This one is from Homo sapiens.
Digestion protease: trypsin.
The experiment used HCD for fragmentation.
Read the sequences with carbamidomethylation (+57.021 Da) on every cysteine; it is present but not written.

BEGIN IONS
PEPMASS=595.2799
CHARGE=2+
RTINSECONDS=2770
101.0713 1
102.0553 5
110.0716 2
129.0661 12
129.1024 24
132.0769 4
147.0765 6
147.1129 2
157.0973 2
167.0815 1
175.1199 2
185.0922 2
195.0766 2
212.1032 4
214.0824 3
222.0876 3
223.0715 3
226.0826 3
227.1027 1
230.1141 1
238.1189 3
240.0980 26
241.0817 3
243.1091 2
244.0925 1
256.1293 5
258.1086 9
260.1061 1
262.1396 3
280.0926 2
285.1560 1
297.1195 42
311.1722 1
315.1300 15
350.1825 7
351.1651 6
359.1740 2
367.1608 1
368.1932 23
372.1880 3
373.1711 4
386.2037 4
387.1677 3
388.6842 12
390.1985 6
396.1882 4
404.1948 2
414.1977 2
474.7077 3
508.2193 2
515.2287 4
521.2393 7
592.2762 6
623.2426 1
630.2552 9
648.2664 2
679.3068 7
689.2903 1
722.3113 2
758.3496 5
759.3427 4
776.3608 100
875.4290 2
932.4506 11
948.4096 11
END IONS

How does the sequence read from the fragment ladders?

At charge 2+, a precursor m/z of 595.2799 gives a neutral mass of 1188.545 Da.

Starting from water plus a proton (19.018), the y series reads from the C-terminus:
y1 147.1129: +128.0951 = K
y2 262.1396: +115.0267 = D
y3 390.1985: +128.0589 = Q
y4 521.2393: +131.0408 = M
y5 592.2762: +71.0369 = A
y6 679.3068: +87.0306 = S
y7 776.3608: +97.0540 = P
y8 875.4290: +99.0682 = V
y9 932.4506: +57.0216 = G
Delta (MH+ - last y): 257.10 = maybe A + W, or C(+57.02) + P, or E + Q; order not shown

b-ion ladder, read starting at the N-terminus, from a single proton (1.007):
b2 258.1086: +257.1013 = maybe A + W, or C(+57.02) + P, or E + Q; order not shown
b3 315.1300: +57.0214 = G
b4 414.1977: +99.0677 = V

Sequence with mass gaps: [gap 257.1013]GVPSAMQDK.

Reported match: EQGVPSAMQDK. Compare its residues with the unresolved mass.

257.1013 = EQ (calculated 257.101)
Peptide mass: 1188.544 Da (calculated).

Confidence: high
Marked peaks: 101.0713 Imm-Q, 102.0553 a1, 129.1024 y1-H2O, 147.1129 y1, 157.0973 int. GV, 167.0815 int. PS-H2O, 185.0922 int. PS, 230.1141 a2, 238.1189 int. PSA-H2O, 240.0980 b2-H2O, 241.0817 b2-NH3, 244.0925 int. QD, 256.1293 int. PSA, 258.1086 b2, 260.1061 int. MQ, 262.1396 y2, 285.1560 int. QGV, 297.1195 b3-H2O, 315.1300 b3, 372.1880 y3-H2O, 373.1711 y3-NH3, 386.2037 a4, 387.1677 int. PSAM, 388.6842 y7++, 390.1985 y3, 396.1882 b4-H2O, 414.1977 b4, 515.2287 int. PSAMQ, 521.2393 y4, 592.2762 y5, 630.2552 int. PSAMQD, 679.3068 y6, 758.3496 y7-H2O, 776.3608 y7, 875.4290 y8, 932.4506 y9